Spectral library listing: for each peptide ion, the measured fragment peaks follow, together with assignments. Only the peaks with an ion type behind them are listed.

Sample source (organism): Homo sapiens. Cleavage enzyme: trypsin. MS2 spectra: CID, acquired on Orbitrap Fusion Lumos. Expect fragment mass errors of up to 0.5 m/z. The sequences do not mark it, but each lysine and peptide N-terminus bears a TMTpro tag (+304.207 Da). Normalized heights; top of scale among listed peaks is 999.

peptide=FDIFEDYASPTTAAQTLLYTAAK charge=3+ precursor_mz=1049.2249
451.4 224 y1
522.5 373 y2
523.4 83 y2 13C
593.5 110 y3
594.5 38 y3 13C
694.5 154 y4
695.5 48 y4 13C
857.6 147 y5
858.6 63 y5 13C
917.8 48 b14^2
970.6 71 y6
971.6 47 y6 13C
1023.3 157 b16-H2O^2
1071.6 38 b6
1079.9 441 b17-H2O^2
1089.0 126 b17^2
1145.0 166 b18^2
1226.9 342 b19^2
1234.7 49 b7
1235.8 42 b7 13C
1268.4 184 b20-H2O^2
1295.8 38 y9-NH3
1304.1 999 b21-H2O^2
1392.7 184 b9
1393.7 173 b9 13C
ID confidence: 99%

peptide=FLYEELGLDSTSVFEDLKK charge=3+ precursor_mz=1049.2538
451.3 896 y1
498.8 555 y3^2
857.5 458 b4
881.7 998 y10^2
986.5 708 b5
987.6 514 b5 13C
996.7 680 y3
1023.9 719 y13^2
1080.6 450 y14^2
1099.5 756 b6
1111.8 498 y4
1156.7 437 b7
1209.7 448 y16^2
1269.7 587 b8
1348.1 999 y18^2 or b18^2
1384.8 884 b9
1387.8 672 y6
1388.7 485 y6 13C
1486.9 791 y7
ID confidence: 99%